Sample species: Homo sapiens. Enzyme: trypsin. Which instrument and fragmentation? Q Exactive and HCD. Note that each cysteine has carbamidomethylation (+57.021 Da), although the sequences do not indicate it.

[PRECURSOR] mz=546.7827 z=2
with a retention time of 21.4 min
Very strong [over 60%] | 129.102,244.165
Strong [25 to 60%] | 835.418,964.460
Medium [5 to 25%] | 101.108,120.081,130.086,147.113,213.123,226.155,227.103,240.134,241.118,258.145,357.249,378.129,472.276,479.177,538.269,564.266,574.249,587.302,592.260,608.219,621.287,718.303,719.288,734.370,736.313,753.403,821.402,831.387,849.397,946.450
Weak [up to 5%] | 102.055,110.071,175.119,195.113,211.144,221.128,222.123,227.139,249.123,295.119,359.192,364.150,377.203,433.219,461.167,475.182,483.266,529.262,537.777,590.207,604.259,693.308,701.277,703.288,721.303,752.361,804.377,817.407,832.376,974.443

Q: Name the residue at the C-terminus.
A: K = lysine.

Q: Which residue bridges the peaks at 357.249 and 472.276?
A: Peak-to-peak difference 115.027; matches aspartate (D), residue mass 115.027.

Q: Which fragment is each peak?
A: 147.113 -> y1 +K, 244.165 -> y2 +P, 357.249 -> y3 +L, 472.276 -> y4 +D, 587.302 -> y5 +D, 734.370 -> y6 +F, 835.418 -> y7 +T, 964.460 -> y8 +E, 258.145 -> b2 +KE, 359.192 -> b3 +T, 621.287 -> b5 +FD, 736.313 -> b6 +D, 849.397 -> b7 +L, 946.450 -> b8 +P, 129.102 -> y1-18, 130.086 -> y1-17, 226.155 -> y2-18, 227.139 -> y2-17, 817.407 -> y7-18, 240.134 -> b2-18, 241.118 -> b2-17, 604.259 -> b5-17, 718.303 -> b6-18, 719.288 -> b6-17, 831.387 -> b7-18, 832.376 -> b7-17, 101.108 -> a1, 821.402 -> a7, 537.777 -> p-18^2+, 538.269 -> p-17^2+, 211.144 -> LP internal, 221.128 -> TF-28 internal, 249.123 -> TF internal, 364.150 -> TFD internal, 378.129 -> FDD internal, 479.177 -> TFDD internal, 102.055 -> Imm-E, 120.081 -> Imm-F

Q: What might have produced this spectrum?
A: KETFDDLPK
Posterior probability: 99%

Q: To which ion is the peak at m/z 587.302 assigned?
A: It is y5 at m/z 587.302: the last 5 residues (DDLPK), charge 1+.

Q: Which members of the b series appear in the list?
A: b2, b3, b5, b6, b7 and b8.

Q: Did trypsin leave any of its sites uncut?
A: 1 missed, following K1.

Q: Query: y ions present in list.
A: y1, y2, y3, y4, y5, y6, y7 and y8.